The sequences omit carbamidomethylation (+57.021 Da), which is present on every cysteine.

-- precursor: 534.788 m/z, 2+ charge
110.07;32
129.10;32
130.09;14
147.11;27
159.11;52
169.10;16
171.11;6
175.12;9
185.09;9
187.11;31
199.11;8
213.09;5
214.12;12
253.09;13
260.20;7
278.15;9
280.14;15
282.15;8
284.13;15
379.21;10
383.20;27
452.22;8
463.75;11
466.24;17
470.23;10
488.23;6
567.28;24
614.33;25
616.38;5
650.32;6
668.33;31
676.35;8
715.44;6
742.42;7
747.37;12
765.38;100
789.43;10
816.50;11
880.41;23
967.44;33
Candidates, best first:
1) AAHLEGTELK (very strong, 99%)
Molecular formula: C46H77N13O16 | Intensity explained: 22% | Backbone bonds with an ion: 5 of 9 | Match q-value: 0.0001 | Source protein: Cell migration-inducing and hyaluronan-binding protein (CEMIP, Q8WUJ3) | Organism: Homo sapiens | Precursor neutral mass: 1067.561 Da
Explained peaks:
110.07;32 <imm. H>
129.10;32 <y1-18>
130.09;14 <y1-17>
147.11;27 <y1>
159.11;52 <n/a>
169.10;16 <n/a>
171.11;6 <n/a>
175.12;9 <n/a>
185.09;9 <n/a>
187.11;31 <n/a>
199.11;8 <n/a>
213.09;5 <n/a>
214.12;12 <n/a>
253.09;13 <n/a>
260.20;7 <y2>
278.15;9 <n/a>
280.14;15 <b3>
282.15;8 <n/a>
284.13;15 <n/a>
379.21;10 <n/a>
383.20;27 <n/a>
452.22;8 <n/a>
463.75;11 <y8(2+)>
466.24;17 <n/a>
470.23;10 <n/a>
488.23;6 <n/a>
567.28;24 <n/a>
614.33;25 <n/a>
616.38;5 <n/a>
650.32;6 <n/a>
668.33;31 <n/a>
676.35;8 <y6>
715.44;6 <n/a>
742.42;7 <n/a>
747.37;12 <n/a>
765.38;100 <n/a>
789.43;10 <y7>
816.50;11 <n/a>
880.41;23 <n/a>
967.44;33 <n/a>
Likely also present: VSDPTTSTMK, 2+, precursor 533.76. Ions: b2 187.11, y2 278.15, y4 466.24, y5 567.28, y6 668.33, y7 765.38, y8 880.41, y9 967.44

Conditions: In terms of species, the sample is from Homo sapiens. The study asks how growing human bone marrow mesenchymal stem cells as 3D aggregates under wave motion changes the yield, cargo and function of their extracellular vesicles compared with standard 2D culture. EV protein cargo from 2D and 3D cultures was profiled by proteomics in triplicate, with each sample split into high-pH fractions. Sample details: strain: primary bone marrow mesenchymal stem cells; material: extracellular vesicles from conditioned medium; treatment: 3D dynamic aggregate culture; medium: alpha-MEM with 10% EV-depleted fetal bovine serum; extract: PEG precipitation, S-trap digest, high pH reversed-phase fractionation. Digestion enzyme: trypsin. Instrument | Q Exactive HF.